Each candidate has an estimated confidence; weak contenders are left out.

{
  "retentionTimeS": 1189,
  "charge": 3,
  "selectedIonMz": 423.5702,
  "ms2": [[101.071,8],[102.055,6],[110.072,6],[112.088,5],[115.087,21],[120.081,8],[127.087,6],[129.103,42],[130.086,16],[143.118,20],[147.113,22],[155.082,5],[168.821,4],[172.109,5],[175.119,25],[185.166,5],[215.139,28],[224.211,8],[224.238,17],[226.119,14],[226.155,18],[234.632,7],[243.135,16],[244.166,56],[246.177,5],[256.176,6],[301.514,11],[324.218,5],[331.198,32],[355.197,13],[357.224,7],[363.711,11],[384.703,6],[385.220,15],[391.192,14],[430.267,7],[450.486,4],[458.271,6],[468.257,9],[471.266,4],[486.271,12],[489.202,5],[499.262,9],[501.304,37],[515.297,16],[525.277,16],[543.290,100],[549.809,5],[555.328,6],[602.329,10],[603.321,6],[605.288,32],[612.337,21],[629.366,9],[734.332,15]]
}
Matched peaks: y1 +K at 147.113, y2 +P at 244.166, y3 +S at 331.198, y4 +V at 430.267, y5 +A at 501.304, y6 +Q at 629.366, y7^2 +P at 363.711, b2 +RV at 256.176, b3 +E at 385.220, b4 +T at 486.271, b5 +G at 543.290, b7^2 +PQ at 384.703, y1-H2O at 129.103, y1-NH3 at 130.086, y2-H2O at 226.155, y6-NH3 at 612.337, y7-NH3^2 at 355.197, b2-NH3^2 at 120.081, b4-H2O at 468.257, b4-H2O^2 at 234.632, b5-H2O at 525.277, a3 at 357.224, a4 at 458.271, a5 at 515.297, int(GP-CO) at 127.087, int(GP) at 155.082, int(PQ) at 226.119, immonium Q at 101.071, immonium E at 102.055, immonium R-NH3 at 112.088
Best candidate: RVETGPQAVSPK - 99%
Calculated monoisotopic mass: 1267.6884 Da | Error: +0.3 ppm | Explained intensity: 65% | Bond coverage: 10 of 11 | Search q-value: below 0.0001

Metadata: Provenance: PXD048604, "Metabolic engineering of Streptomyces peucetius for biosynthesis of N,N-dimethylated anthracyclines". Material from Streptomyces peucetius subsp. caesius was analysed. Cleavage enzyme: trypsin. Setup: Q Exactive HF, HCD.